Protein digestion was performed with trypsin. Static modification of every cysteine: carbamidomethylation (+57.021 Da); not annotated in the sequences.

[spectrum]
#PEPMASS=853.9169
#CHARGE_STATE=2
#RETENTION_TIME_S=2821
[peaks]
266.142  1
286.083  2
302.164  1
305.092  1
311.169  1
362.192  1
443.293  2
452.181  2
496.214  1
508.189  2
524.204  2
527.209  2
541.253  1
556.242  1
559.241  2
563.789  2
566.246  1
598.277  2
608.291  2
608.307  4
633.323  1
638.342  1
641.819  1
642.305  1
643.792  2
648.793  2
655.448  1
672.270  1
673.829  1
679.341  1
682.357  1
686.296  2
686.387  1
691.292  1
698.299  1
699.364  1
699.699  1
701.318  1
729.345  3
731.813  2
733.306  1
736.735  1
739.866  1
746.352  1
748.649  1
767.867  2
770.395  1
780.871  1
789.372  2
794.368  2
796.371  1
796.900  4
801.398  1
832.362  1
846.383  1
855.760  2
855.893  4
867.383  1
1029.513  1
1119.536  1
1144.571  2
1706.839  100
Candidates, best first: {"DLHELADQFKAEYK": 0.85}
Mods: none; Molecular formula: C77H115N19O25; Mass error: -7.0 ppm; Matched intensity: 56%; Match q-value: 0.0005; Specificity: one end was not made by the enzyme; Residues whose order the peaks leave open: D1-L2, H3-L5, Q8-Y13
Assignments: {"739.87": "y12 2+", "608.31": "b5", "679.34": "b6", "794.37": "b7", "780.87": "b13 2+", "1706.84": "p"}